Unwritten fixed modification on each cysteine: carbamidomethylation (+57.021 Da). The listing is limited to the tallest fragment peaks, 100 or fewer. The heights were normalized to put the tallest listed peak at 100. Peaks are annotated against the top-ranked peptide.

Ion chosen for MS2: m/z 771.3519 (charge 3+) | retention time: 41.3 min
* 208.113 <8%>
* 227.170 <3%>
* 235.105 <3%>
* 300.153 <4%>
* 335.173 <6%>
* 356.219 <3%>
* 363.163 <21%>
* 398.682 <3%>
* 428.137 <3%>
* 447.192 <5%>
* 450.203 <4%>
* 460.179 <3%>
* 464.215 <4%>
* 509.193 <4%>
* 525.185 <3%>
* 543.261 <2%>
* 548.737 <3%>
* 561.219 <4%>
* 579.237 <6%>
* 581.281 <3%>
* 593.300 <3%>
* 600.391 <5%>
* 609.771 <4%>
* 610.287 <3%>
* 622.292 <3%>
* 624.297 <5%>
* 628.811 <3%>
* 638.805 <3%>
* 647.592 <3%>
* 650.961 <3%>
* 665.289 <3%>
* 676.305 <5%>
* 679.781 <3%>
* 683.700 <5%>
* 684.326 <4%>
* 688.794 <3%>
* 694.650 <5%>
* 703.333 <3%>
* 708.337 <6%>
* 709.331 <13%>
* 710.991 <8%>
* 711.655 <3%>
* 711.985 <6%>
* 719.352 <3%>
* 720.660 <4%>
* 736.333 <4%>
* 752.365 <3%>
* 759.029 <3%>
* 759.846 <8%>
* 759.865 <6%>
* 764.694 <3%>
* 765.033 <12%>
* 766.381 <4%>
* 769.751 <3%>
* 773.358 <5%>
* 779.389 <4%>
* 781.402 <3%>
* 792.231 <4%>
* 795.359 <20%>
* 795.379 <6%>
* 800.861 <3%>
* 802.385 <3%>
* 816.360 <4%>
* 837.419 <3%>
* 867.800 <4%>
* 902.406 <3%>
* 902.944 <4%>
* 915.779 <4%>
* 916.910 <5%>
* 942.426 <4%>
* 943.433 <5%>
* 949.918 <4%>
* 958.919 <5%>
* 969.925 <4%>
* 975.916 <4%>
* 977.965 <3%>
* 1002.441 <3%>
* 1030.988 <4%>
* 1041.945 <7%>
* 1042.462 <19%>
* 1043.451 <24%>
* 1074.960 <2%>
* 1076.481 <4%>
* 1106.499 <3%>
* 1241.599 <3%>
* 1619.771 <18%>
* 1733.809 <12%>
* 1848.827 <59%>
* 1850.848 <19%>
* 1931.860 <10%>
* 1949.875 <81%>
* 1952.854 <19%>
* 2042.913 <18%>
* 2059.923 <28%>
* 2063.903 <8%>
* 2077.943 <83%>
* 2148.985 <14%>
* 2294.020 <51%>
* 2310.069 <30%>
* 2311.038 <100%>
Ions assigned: 235.105 = b2, 335.173 = a3, 363.163 = b3, 447.192 = b4-NH3, 464.215 = b4, 561.219 = b5-H2O, 579.237 = b5, 581.281 = y8(2+), 665.289 = y10-NH3(2+), 709.331 = y11(2+), 759.865 = y12(2+), 902.406 = y6-NH3, 1619.771 = y13, 1733.809 = y14, 1848.827 = y15, 1931.860 = y16-H2O, 1949.875 = y16, 2059.923 = y17-H2O, 2077.943 = y17, 2148.985 = y18
Peptide candidates:
1) YAQTN[Deamidated]NTTAANNQYRDYFR - 0.45
2) YAQTNNTTAANNQYRDYFR isolated at M+1 - 0.45
3) YAQTNN[Deamidated]TTAANNQYRDYFR - 0.05
Organism: Flavobacterium johnsoniae
Precursor neutral mass: 2311.034 Da

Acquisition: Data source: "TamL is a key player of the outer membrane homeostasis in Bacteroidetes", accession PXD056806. Sample origin: Flavobacterium johnsoniae. Sample conditions: medium: CYE medium. Proteins were digested with trypsin. The experiment used timsTOF Pro as its mass spectrometer.